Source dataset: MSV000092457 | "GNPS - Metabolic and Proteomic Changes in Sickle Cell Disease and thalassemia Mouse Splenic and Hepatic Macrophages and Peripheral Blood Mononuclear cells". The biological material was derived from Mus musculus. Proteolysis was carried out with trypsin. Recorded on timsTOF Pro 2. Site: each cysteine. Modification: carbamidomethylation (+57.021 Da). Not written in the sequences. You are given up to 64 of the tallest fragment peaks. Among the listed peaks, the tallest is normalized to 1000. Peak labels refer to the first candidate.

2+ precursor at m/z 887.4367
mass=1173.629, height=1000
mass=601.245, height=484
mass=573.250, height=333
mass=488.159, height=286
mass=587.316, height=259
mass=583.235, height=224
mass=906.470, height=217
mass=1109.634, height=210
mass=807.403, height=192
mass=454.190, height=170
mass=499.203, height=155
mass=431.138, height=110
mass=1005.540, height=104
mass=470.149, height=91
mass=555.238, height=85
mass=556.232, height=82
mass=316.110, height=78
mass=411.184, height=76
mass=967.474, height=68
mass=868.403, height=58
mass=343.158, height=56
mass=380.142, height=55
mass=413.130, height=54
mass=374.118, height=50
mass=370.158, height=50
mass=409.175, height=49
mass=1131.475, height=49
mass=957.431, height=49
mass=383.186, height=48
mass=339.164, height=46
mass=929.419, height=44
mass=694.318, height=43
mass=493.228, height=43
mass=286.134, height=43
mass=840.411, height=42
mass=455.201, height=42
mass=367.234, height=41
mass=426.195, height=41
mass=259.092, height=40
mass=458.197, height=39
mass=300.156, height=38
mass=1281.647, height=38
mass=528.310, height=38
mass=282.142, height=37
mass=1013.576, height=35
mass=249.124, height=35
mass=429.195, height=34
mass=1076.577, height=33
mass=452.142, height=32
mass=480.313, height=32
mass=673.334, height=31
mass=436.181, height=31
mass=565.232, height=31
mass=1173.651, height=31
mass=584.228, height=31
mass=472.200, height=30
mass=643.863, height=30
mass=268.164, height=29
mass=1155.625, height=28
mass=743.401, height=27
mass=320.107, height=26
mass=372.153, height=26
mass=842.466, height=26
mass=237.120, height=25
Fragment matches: y6 694.318, y7 +I 807.403, y8 +V 906.470, y9 +V 1005.540, y10 +A 1076.577, y11 +P 1173.629, y11++ 587.316, y12++ +I 643.863, b4 431.138, b5 +G 488.159, b6 +I 601.245, b9 +PAV 868.403, b10 +V 967.474, y7-CH4SO 743.401, y11-CH4SO 1109.634, y11-H2O 1155.625, b4-H2O 413.130, b5-H2O 470.149, b6-H2O 583.235, a6 573.250, a9 840.411, int EE 259.092, int GIP 268.164, int EGI 300.156, int PAVV 367.234, int DEE 374.118, int EEGI 429.195
Putative peptide: GDEEGIPAVVIDM(ox)SGLR (confidence 99%)
Formula: C74H124N20O28S; Calculated monoisotopic mass: 1772.8615 Da; Precursor mass error: -1.5 ppm; Share of listed intensity explained: 69%; Bond coverage: 8 of 16; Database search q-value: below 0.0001; From protein: Plastin-2 (Lcp1, Q61233); Location: 310-326; Organism: Mus musculus; Residues the ladder does not order: G1-E4, D12-R17